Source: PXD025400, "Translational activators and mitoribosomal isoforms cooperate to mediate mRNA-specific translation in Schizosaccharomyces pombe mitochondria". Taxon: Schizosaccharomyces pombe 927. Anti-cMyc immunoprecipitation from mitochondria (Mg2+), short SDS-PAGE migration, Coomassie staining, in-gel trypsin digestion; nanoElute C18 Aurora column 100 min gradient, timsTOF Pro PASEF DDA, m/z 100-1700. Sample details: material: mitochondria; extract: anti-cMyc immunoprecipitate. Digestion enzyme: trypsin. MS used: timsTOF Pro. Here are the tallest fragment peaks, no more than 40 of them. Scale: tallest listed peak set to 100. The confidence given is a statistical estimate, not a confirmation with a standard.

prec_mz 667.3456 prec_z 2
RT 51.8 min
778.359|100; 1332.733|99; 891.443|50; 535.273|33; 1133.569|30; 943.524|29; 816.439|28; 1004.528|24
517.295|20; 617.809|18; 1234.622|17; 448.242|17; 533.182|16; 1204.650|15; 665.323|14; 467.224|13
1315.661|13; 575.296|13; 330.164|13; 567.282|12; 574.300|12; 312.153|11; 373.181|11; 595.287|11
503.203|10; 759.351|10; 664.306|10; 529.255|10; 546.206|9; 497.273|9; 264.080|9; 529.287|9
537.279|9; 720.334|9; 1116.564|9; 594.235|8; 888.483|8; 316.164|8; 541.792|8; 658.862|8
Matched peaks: y7 (778.359) | y8 (891.443) | y5 (535.273) | y10 (1133.569) | y9 (1004.528) | y11++ (617.809) | y11 (1234.622) | y4 (448.242) | b3 (330.164) | y10++ (567.282) | b3-H2O (312.153) | y6 (664.306)
Leading candidate: VTELINESSDVK [99%]
Modifications: none
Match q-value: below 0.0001
Protein match: Flavohemoprotein (SPAC869.02c, Q9URY5)
Protein's organism: Schizosaccharomyces pombe
Measured neutral mass: 1332.677 Da
Residues whose order the peaks leave open: S9-K12